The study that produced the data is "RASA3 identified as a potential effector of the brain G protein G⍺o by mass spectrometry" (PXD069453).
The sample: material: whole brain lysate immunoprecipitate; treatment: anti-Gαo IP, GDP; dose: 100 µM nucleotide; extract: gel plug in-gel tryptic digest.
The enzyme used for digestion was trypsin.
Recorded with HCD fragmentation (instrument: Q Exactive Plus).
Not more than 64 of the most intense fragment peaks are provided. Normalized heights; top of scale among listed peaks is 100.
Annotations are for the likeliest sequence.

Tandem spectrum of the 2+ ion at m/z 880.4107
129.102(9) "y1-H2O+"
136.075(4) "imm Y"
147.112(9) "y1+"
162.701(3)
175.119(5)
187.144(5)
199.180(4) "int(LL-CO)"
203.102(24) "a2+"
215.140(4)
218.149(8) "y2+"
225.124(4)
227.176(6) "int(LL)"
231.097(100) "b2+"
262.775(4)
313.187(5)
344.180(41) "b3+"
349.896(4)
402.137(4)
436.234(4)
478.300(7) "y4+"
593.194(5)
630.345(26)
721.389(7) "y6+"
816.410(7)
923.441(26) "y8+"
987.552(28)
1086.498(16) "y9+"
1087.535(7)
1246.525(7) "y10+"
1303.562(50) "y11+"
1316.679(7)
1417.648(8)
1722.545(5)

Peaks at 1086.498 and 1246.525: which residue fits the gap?
Measured gap 160.027 versus residue mass 160.031: a match to cysteine (C) with carbamidomethylation.

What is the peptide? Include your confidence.
TELLGC[Carbamidomethyl]YSDQDFLAK - 0.99

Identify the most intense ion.
That's b2+ at m/z 231.097, in other words the first 2 residues (TE), charge 1+.